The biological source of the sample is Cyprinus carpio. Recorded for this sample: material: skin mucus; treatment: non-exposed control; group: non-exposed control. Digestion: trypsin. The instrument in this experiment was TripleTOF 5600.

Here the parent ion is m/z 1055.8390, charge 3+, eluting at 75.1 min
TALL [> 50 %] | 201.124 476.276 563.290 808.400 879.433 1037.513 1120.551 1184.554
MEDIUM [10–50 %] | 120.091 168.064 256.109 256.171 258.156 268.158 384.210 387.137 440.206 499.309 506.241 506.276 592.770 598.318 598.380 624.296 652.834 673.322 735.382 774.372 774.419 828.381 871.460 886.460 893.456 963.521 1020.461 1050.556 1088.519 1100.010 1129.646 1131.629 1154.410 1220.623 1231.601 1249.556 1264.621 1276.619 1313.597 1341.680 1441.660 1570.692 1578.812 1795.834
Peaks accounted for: 879.433: y9; 1184.554: y12; 808.400: y8; 1037.513: y11; 1120.551: y12-CH4SO; 201.124: a2; 476.276: y4; 592.770: y12^2; 1220.623: b10; 1313.597: y13; 1441.660: y14; 1570.692: y15; 1578.812: b13-NH3
Top hit: DIKEKLC[+57.0215]YVALDFEQEM[+15.9949]GTAASSSSLEK
Reliability: 0.90
Calculated mass: 3164.4893 Da
Mass error: +1.8 ppm
Observed mass: 3164.495 Da
Order not shown by the fragments: D1-A10, L11-F13, G18-T19, A21-S24, S25-K28